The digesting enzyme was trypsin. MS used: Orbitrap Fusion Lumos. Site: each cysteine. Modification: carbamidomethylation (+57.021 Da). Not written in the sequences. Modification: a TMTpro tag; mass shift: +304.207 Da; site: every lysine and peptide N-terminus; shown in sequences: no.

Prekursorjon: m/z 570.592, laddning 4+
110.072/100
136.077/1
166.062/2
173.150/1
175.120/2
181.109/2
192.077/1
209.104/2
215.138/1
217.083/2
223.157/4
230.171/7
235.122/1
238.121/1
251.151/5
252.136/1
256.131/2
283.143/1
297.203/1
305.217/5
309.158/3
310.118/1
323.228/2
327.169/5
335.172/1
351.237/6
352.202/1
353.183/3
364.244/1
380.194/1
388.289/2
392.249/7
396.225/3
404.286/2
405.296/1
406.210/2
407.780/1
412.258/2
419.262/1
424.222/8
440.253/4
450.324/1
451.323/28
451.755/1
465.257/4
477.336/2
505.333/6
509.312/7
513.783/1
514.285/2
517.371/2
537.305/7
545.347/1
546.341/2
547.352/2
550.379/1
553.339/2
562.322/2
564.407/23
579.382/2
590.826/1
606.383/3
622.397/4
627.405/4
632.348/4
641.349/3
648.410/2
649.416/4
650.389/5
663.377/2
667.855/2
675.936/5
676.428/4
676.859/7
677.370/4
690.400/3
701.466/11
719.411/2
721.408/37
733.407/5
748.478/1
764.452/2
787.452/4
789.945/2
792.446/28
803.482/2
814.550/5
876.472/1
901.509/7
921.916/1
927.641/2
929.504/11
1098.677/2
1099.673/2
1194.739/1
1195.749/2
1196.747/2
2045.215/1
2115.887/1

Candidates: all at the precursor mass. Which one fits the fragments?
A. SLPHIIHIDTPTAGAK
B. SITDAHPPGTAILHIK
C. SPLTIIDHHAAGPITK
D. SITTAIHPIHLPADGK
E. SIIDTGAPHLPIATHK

Final answer: B, SITDAHPPGTAILHIK. How many b and y ions does each candidate match? 4 for A, 22 for B, 4 for C, 5 for D and 3 for E.

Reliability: secure
Ion assignments:
| m/z | ion |
|---|---|
| 110.072 | H immonium |
| 181.109 | int. AH-CO |
| 209.104 | int. AH |
| 215.138 | int. IT |
| 217.083 | int. TD |
| 223.157 | int. LH-CO |
| 235.122 | int. HP |
| 238.121 | int. PGT-H2O |
| 251.151 | int. LH |
| 252.136 | int. PPG |
| 256.131 | int. PGT |
| 305.217 | whole tag |
| 327.169 | int. PGTA |
| 351.237 | y3++ |
| 353.183 | int. PPGT |
| 392.249 | b1 |
| 407.780 | y4++ |
| 424.222 | int. PPGTA |
| 440.253 | int. PGTAI |
| 451.323 | y1 |
| 465.257 | b6++ |
| 477.336 | a2 |
| 505.333 | b2 |
| 513.783 | b7++ |
| 537.305 | int. PPGTAI |
| 553.339 | int. PGTAIL |
| 564.407 | y2 |
| 590.826 | b9++ |
| 606.383 | b3 |
| 627.405 | y9++ |
| 632.348 | b10-H2O++ |
| 641.349 | b10++ |
| 667.855 | b11-H2O++ |
| 675.936 | y10++ |
| 676.859 | b11++ |
| 701.466 | y3 |
| 721.408 | b4 |
| 733.407 | b12++ |
| 764.452 | a5 |
| 789.945 | b13++ |
| 792.446 | b5 |
| 814.550 | y4 |
| 901.509 | a6 |
| 927.641 | y5 |
| 929.504 | b6 |